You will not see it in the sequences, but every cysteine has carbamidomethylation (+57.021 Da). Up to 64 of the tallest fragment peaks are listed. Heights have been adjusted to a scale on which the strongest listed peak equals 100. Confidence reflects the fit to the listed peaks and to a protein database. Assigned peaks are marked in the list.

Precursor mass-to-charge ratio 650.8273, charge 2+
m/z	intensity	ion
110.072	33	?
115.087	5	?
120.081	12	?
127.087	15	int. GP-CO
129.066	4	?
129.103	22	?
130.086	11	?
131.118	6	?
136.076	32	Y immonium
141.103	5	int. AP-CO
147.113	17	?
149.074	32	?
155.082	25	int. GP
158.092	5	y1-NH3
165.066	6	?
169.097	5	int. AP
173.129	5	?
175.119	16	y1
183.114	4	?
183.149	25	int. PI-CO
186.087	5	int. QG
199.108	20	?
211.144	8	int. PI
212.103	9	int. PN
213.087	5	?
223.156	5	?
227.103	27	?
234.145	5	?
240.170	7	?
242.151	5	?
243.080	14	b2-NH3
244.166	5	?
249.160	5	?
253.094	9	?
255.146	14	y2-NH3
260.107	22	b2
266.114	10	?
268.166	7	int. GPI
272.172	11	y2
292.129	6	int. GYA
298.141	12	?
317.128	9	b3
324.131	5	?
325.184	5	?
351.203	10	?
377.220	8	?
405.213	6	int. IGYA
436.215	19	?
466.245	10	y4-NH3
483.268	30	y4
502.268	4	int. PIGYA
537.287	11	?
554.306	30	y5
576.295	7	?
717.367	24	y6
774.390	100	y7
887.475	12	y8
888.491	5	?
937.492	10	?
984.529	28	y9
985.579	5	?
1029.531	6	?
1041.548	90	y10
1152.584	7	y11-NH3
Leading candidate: MQGPIGYAPNPR (confidence 99%)
Calculated monoisotopic mass: 1299.6394 Da; Error: +0.5 ppm; Matched intensity: 61%; Bond coverage: 9 of 11; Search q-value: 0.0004

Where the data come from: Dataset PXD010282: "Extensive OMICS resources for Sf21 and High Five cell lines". Organisms in this study: Spodoptera frugiperda and Trichoplusia ni. Conditions of this sample: strain: Sf21; material: cells; extract: tryptic peptides, high pH reversed-phase prefractionated; method: MaxQuant Andromeda peak list, HCD FTMS. Proteins were subjected to digestion with trypsin. The peak lists were processed by MaxQuant, which moves fragments of known charge to their 1+ m/z.